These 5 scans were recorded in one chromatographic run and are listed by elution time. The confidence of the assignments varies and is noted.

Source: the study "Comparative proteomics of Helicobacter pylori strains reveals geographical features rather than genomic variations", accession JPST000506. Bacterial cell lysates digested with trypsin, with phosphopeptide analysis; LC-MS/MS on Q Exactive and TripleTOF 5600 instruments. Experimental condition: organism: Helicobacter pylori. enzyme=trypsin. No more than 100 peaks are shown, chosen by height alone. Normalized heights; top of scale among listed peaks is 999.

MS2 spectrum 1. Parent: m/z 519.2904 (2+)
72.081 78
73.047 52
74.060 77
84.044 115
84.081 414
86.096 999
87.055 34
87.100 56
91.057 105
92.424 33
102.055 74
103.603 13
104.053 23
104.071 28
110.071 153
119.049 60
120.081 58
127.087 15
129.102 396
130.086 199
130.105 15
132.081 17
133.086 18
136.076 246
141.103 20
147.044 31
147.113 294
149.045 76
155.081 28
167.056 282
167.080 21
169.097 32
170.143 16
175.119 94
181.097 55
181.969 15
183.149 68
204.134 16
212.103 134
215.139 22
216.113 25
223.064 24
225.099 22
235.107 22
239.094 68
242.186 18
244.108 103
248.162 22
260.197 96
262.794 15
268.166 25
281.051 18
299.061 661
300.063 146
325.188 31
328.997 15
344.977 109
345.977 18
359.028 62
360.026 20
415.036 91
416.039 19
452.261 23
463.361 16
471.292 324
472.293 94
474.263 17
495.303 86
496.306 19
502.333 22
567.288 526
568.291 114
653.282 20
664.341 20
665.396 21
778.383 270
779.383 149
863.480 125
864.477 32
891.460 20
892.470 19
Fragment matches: {"84.044": "a1", "84.081": "immonium K-17", "86.096": "immonium L/I", "87.055": "immonium N", "87.100": "immonium L/I iso1", "129.102": "y1-18", "130.086": "y1-17", "130.105": "y1-18 iso1", "147.113": "y1", "155.081": "a2", "242.186": "y2-18", "260.197": "y2", "268.166": "a3", "325.188": "internal-PNI", "452.261": "b4", "471.292": "y4", "472.293": "y4 iso1", "567.288": "b5", "568.291": "b5 iso1", "664.341": "b6", "778.383": "b7", "779.383": "b7 iso1", "891.460": "b8", "892.470": "b8 iso1"}
Likeliest peptide: [Gln->pyro-Glu]-QAIRDPNIK
Conf.: fairly confident
Mods: cyclisation to pyroglutamate on the N-terminus | Observed mass: 1036.566 Da

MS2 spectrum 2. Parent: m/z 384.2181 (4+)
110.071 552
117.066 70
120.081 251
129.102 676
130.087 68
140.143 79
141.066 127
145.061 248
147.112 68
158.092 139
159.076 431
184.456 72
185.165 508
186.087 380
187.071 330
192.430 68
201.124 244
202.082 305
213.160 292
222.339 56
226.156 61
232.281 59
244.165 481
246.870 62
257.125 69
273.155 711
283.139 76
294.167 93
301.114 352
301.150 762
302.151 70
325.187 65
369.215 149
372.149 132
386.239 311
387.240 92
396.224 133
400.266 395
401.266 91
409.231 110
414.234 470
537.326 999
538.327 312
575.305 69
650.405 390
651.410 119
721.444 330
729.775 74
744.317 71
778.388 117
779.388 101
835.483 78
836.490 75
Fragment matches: {"110.071": "immonium H", "117.066": "internal-SG-28", "129.102": "y1-18", "130.087": "y1-17", "145.061": "internal-SG", "147.112": "y1", "158.092": "internal-AN-28", "159.076": "internal-DA-28", "185.165": "a2", "186.087": "internal-AN", "187.071": "internal-DA", "201.124": "internal-LS", "202.082": "internal-SGG", "213.160": "b2", "226.156": "y2-18", "244.165": "y2", "257.125": "internal-ANA", "294.167": "internal-HR", "301.114": "internal-DAN", "301.150": "internal-SGGV", "302.151": "internal-SGGV iso1", "372.149": "internal-DANA", "386.239": "a5", "387.240": "a5 iso1", "396.224": "b5-18", "400.266": "y3", "401.266": "y3 iso1", "414.234": "b5", "537.326": "y4", "538.327": "y4 iso1", "650.405": "y5", "651.410": "y5 iso1", "721.444": "y6", "835.483": "y7", "836.490": "y7 iso1"}
Likeliest peptide: VLSGGVDANALHRPK
Conf.: confident
Mods: none | Observed mass: 1532.843 Da

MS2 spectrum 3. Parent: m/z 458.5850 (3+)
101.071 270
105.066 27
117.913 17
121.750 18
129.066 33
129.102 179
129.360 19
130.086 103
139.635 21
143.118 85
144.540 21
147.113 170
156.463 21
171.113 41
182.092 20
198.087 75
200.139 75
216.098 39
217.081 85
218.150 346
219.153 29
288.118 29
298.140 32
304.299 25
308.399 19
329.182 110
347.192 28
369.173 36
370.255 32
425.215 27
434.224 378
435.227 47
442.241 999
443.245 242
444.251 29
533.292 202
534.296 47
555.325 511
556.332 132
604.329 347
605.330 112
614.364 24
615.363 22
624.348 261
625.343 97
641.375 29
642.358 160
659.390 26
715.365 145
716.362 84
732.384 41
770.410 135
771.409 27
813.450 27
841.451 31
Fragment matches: {"101.071": "immonium Q", "129.102": "y1-18", "130.086": "y1-17", "143.118": "internal-IG-28", "147.113": "y1", "171.113": "internal-IG", "198.087": "internal-SQ-18", "200.139": "y2-18", "216.098": "internal-SQ", "217.081": "internal-SE", "218.150": "y2", "219.153": "y2 iso1", "288.118": "internal-SEA", "329.182": "y3-18", "347.192": "y3", "425.215": "b4-17", "434.224": "y4", "435.227": "y4 iso1", "442.241": "b4", "443.245": "b4 iso1", "444.251": "b4 iso2", "533.292": "y5", "534.296": "y5 iso1", "555.325": "b5", "556.332": "b5 iso1", "604.329": "y6", "605.330": "y6 iso1", "614.364": "a6", "624.348": "b6-18", "642.358": "b6", "715.365": "y7-17", "716.362": "y7-17 iso1", "732.384": "y7", "770.410": "b7", "771.409": "b7 iso1", "841.451": "b8"}
Likeliest peptide: RIGDLSQAVSEAK
Conf.: confident
Mods: none | Observed mass: 1372.733 Da

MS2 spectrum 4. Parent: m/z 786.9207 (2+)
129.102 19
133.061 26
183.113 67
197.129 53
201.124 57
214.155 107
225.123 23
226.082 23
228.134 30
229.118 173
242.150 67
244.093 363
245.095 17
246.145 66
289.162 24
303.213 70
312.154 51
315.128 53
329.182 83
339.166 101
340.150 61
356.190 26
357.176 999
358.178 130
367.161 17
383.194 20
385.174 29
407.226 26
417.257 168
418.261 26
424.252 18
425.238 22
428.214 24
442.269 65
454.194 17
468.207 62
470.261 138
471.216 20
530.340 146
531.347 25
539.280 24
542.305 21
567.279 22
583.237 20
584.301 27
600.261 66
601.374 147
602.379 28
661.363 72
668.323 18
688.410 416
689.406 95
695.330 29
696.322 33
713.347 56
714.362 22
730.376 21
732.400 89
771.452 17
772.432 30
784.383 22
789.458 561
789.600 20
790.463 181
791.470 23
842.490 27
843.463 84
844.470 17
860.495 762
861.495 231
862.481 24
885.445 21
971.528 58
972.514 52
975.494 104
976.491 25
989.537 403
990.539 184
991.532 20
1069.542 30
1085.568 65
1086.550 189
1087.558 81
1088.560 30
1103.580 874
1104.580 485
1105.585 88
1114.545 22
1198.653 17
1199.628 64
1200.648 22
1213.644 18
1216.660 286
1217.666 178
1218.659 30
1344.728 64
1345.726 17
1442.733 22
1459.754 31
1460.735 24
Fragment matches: {"129.102": "y1-18", "201.124": "a2", "214.155": "internal-QL-28", "228.134": "internal-LN", "229.118": "b2", "242.150": "internal-QL", "244.093": "internal-DQ", "245.095": "internal-DQ iso1", "303.213": "y2", "315.128": "internal-NEA", "329.182": "a3", "339.166": "b3-18", "340.150": "b3-17", "356.190": "internal-QLN", "357.176": "b3", "358.178": "b3 iso1", "417.257": "y3", "418.261": "y3 iso1", "428.214": "internal-LNEA", "442.269": "a4", "470.261": "b4", "471.216": "internal-DQLN", "530.340": "y4", "531.347": "y4 iso1", "567.279": "b5-17", "584.301": "b5", "601.374": "y5", "602.379": "y5 iso1", "688.410": "y6", "695.330": "b6-18", "696.322": "b6-17", "713.347": "b6", "730.376": "y13^2", "771.452": "y7-18", "772.432": "y7-17", "784.383": "b7", "789.458": "y7", "790.463": "y7 iso1", "791.470": "y7 iso2", "842.490": "y8-18", "843.463": "y8-17", "844.470": "y8-17 iso1", "860.495": "y8", "861.495": "y8 iso1", "971.528": "y9-18", "972.514": "y9-17", "989.537": "y9", "990.539": "y9 iso1", "1085.568": "y10-18", "1086.550": "y10-17", "1087.558": "y10-17 iso1", "1088.560": "y10-17 iso2", "1103.580": "y10", "1104.580": "y10 iso1", "1105.585": "y10 iso2", "1198.653": "y11-18", "1199.628": "y11-17", "1216.660": "y11", "1217.666": "y11 iso1", "1218.659": "y11 iso2", "1344.728": "y12", "1345.726": "y12 iso1", "1442.733": "y13-17", "1459.754": "y13"}
Likeliest peptide: IDQLNEATSAINRK
Conf.: confident
Mods: none | Observed mass: 1571.827 Da

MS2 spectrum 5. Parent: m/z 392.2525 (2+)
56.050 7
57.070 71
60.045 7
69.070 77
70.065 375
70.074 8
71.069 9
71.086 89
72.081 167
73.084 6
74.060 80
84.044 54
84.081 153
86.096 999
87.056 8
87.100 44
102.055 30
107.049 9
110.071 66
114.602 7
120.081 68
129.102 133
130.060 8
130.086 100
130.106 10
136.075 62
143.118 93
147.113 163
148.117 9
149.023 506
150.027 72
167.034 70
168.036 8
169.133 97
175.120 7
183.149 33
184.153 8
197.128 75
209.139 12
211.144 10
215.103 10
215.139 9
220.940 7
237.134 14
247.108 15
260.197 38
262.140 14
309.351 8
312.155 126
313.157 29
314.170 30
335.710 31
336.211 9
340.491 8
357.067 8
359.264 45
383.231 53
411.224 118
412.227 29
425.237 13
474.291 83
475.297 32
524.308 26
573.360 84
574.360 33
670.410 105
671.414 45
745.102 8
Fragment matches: {"70.065": "immonium P", "71.069": "immonium P iso1", "72.081": "immonium V", "73.084": "immonium V iso1", "84.081": "immonium K-17", "86.096": "immonium L/I", "87.100": "immonium L/I iso1", "129.102": "y1-18", "130.086": "y1-17", "130.106": "y1-18 iso1", "147.113": "y1", "148.117": "y1 iso1", "169.133": "internal-PV-28", "183.149": "a2", "184.153": "a2 iso1", "197.128": "internal-PV", "211.144": "b2", "215.103": "internal-VD", "260.197": "y2", "312.155": "internal-PVD", "313.157": "internal-PVD iso1", "314.170": "internal-VDV", "335.710": "y6^2", "336.211": "y6^2 iso1", "359.264": "y3", "411.224": "internal-PVDV", "412.227": "internal-PVDV iso1", "425.237": "b4", "474.291": "y4", "475.297": "y4 iso1", "524.308": "b5", "573.360": "y5", "574.360": "y5 iso1", "670.410": "y6", "671.414": "y6 iso1"}
Likeliest peptide: IPVDVLK
Conf.: tentative
Alternatives: IPVDVIK, tentative
The sequence fits with Ile and with Leu.
Observed mass: 782.490 Da